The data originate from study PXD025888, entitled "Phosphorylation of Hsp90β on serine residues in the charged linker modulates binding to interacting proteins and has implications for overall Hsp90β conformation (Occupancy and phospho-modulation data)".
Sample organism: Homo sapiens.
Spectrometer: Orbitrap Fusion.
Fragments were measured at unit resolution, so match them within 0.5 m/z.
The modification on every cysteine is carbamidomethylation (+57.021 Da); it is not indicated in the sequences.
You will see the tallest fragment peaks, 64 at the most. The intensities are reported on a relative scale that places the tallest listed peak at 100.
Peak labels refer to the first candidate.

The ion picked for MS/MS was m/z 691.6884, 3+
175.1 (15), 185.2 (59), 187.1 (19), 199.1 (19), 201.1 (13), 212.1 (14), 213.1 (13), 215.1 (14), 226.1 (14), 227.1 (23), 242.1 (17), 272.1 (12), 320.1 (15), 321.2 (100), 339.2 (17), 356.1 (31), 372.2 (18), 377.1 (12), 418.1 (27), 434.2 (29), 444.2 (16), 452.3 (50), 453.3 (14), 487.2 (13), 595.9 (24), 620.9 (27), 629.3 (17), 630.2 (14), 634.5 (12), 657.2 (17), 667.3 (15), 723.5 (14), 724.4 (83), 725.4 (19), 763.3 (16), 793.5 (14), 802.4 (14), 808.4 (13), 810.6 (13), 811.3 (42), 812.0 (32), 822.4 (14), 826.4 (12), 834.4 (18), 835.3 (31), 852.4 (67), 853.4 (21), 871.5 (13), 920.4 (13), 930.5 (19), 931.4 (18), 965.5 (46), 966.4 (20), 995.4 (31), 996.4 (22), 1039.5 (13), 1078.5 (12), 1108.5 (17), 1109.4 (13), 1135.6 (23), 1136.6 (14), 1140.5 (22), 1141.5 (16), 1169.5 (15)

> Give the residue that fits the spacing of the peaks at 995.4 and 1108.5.
The gap is 113.1, which matches leucine or isoleucine (L/I), residue mass 113.1.

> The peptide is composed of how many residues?
19 residues in total.

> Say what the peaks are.
175.1 -> a2, 185.2 -> y1, 321.2 -> y2, 339.2 -> b3, 434.2 -> b4-H2O, 452.3 -> b4, 453.3 -> b4 isotope, 667.3 -> y6, 724.4 -> y7, 725.4 -> y7 isotope, 763.3 -> y14^2, 811.3 -> y15^2, 834.4 -> y8-H2O, 835.3 -> y8-NH3, 852.4 -> y8, 853.4 -> y8 isotope, 920.4 -> b8-H2O, 965.5 -> y9, 966.4 -> y9 isotope, 995.4 -> b9, 996.4 -> b9 isotope, 1078.5 -> y10, 1108.5 -> b10, 1109.4 -> b10 isotope, 1135.6 -> y11, 1136.6 -> y11 isotope

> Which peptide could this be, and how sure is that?
SDK(+8)LPEEMGLLQGSSGDK(+8)R(+10)
Confidence in the match: 99%